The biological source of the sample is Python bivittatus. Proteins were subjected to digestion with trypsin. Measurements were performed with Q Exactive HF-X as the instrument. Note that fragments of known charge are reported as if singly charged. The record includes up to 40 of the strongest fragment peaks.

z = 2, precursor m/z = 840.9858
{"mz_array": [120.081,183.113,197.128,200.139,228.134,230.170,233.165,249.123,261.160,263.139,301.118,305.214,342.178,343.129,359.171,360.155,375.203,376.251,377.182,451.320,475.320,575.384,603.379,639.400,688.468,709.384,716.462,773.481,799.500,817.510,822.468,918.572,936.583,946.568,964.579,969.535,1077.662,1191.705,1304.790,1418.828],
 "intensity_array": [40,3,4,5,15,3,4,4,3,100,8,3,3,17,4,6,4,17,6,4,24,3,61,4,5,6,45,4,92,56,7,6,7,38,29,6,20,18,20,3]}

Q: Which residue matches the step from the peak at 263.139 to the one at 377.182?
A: For a gap of 114.043, the match is asparagine (N), with residue mass 114.043.

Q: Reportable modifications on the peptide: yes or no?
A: Modified: yes (a TMTpro tag on the N-terminus).

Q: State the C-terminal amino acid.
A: F, phenylalanine.

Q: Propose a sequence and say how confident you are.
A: (+304.21)-AVQITFLNLNPF (confidence 99%)

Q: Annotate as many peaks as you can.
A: y2 263.139, b5-H2O 799.500, b3 603.379, b5 817.510, b4 716.462, F immonium 120.081, b6-H2O 946.568, b6 964.579, b2 475.320, b9 1304.790, b7 1077.662, b8 1191.705, b1 376.251, internal VQ 228.134, a6 936.583, y3 377.182, y3-NH3 360.155, a4 688.468, internal VQ-CO 200.139, y3-H2O 359.171, internal FLN 375.203, internal FL-CO 233.165, internal TF 249.123, a3 575.384, cleaved tag 305.214, b10 1418.828, internal FL 261.160, internal NLN 342.178

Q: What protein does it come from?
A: Alpha-2-macroglobulin-like protein 1 (LOC103063139, A0A9F5J6T7), residues 351 to 362.